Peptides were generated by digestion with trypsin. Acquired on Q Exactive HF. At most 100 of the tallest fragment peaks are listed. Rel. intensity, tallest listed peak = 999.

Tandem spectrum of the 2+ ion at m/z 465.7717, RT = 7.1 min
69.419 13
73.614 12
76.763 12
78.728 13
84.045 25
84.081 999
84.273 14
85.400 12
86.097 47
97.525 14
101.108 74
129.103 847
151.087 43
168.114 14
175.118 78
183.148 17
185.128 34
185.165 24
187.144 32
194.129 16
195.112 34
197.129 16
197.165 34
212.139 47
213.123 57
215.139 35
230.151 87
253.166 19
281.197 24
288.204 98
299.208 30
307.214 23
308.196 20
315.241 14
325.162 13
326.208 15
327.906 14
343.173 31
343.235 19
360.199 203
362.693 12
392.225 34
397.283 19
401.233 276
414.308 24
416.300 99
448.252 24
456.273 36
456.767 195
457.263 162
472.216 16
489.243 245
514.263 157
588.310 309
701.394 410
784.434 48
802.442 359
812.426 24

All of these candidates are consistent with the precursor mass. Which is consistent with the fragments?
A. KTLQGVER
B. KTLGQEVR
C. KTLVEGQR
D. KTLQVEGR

C
Matches among the b and y ions: 6 for A, 6 for B, 8 for C and 6 for D.

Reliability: very high, 99%
Assignments:
ion	m/z
imm. E-18	84.045
imm. K-17	84.081
imm. L/I	86.097
a1	101.108
y1	175.118
int TL-28	187.144
int TL-18	197.129
b2-18	212.139
b2-17	213.123
int TL	215.139
b2	230.151
a3	315.241
b3-17	326.208
y3-17	343.173
b3	343.235
y3	360.199
precursor-18(2+)	456.767
precursor-17(2+)	457.263
y4-17	472.216
y4	489.243
y5	588.310
y6	701.394
y7-18	784.434
y7	802.442